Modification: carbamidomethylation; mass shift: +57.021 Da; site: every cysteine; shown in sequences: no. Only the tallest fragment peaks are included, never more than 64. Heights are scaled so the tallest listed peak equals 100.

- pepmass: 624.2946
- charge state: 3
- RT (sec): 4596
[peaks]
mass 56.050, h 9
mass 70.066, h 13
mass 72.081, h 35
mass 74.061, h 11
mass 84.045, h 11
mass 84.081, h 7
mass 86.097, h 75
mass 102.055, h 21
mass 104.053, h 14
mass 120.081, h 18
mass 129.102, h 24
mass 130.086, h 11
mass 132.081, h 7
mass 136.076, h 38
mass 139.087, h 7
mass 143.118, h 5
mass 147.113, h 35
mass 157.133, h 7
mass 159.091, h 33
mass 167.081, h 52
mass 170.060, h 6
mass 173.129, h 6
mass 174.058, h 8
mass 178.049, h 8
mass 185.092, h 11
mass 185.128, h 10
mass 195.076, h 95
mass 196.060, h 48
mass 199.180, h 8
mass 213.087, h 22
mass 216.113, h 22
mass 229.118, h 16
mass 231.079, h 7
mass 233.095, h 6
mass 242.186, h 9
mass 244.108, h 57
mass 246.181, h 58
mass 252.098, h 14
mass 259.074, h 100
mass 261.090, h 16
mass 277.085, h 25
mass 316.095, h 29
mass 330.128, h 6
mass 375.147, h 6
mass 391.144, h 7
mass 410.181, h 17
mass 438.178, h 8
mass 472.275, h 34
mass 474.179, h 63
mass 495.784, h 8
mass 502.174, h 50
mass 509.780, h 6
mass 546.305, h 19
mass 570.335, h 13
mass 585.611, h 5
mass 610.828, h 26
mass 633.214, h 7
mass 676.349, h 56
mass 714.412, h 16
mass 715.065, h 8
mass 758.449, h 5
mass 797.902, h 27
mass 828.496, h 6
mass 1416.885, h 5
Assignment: EM[Oxidation]GWMETYLNKPEVK
Reliability: 0.99
Other candidates: none close
Elemental formula: C83H127N19O26S2; Monoisotopic mass: 1869.8641 Da; Error: -1.1 ppm; Intensity explained: 66%; Backbone bonds with an ion: 9 of 14; Order taken from the database: E1-M2, G3-W4, Y8-L9, N10-K11, P12-E13
Peak annotations: 147.11: y1; 74.06: y1(2+); 246.18: y2; 472.28: y4; 714.41: y6; 495.78: y8(2+); 546.31: y9(2+); 610.83: y10(2+); 676.35: y11(2+); 797.90: y13(2+); 277.09: b2; 129.10: y1-H2O; 130.09: y1-NH3; 213.09: b2-CH4SO; 259.07: b2-H2O; 316.10: b3-H2O; 502.17: b4-H2O; 633.21: b5-H2O; 102.06: a1; 216.11: internal-GW-CO; 229.12: internal-EV; 233.10: internal-ME-CO; 244.11: internal-GW; 261.09: internal-ME; 375.15: internal-GWM; 391.14: internal-M[Oxidation]GW; 70.07: imm(P); 72.08: imm(V); 84.05: imm(E-H2O); 84.08: imm(K-NH3); 86.10: imm(L/I); 104.05: imm(M); 136.08: imm(Y); 159.09: imm(W)

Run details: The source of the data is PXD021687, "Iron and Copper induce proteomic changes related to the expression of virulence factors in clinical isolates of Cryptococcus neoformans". Sampled organism(s): Cryptococcus neoformans VNI. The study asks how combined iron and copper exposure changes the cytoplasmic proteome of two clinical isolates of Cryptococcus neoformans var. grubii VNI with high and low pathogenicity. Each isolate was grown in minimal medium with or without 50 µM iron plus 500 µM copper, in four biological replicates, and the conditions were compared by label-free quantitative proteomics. Conditions of this sample: strain: clinical isolate 2807 (VNI); material: cytoplasmic protein extract of yeast cells; medium: minimal medium. The protease used was trypsin. Source instrument: Q Exactive HF.